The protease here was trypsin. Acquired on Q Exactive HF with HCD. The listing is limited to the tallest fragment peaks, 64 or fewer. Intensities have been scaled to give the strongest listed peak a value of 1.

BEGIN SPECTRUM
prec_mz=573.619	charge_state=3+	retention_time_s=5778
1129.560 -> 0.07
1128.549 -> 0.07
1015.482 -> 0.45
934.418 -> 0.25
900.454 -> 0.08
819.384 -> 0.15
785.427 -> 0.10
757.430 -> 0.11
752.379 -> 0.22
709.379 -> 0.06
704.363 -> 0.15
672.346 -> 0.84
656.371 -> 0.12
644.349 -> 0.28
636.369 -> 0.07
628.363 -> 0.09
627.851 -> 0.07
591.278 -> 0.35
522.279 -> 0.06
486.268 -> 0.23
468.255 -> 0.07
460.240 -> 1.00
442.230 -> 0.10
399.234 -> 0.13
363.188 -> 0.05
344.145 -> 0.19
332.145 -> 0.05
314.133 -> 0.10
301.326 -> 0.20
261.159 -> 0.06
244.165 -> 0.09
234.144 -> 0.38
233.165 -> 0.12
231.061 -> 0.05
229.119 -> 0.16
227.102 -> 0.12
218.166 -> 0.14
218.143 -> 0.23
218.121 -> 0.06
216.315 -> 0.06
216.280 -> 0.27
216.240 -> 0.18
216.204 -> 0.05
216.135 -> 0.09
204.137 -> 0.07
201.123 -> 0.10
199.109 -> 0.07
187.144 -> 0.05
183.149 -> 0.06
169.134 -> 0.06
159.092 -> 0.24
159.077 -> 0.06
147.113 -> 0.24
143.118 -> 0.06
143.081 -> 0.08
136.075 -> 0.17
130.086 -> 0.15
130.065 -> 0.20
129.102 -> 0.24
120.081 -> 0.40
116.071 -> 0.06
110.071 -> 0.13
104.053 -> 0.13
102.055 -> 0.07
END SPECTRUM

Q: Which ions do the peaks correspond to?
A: {"147.113": "y1 +K", "234.144": "y2 +S", "363.188": "y3 +E", "460.240": "y4 +P", "591.278": "y5 +M", "704.363": "y6 +L", "819.384": "y7 +D", "934.418": "y8 +D", "399.234": "b3 +REL", "486.268": "b4 +S", "672.346": "b5 +W", "785.427": "b6 +L", "900.454": "b7 +D", "1015.482": "b8 +D", "129.102": "y1-H2O", "130.086": "y1-NH3", "216.135": "y2-H2O", "442.230": "y4-H2O", "468.255": "b4-H2O", "644.349": "a5", "757.430": "a6", "199.109": "internal PE-CO", "201.123": "internal LS", "227.102": "internal PE", "229.119": "internal LD", "231.061": "internal DD", "314.133": "internal PES", "344.145": "internal LDD", "102.055": "immonium E", "104.053": "immonium M", "159.092": "immonium W"}

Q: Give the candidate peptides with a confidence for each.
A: RELSWLDDLMPESK
Assignment confidence: high

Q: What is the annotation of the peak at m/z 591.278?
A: Ion: y5. m/z: 591.278. Corresponds to the last 5 residues (MPESK), charge 1+.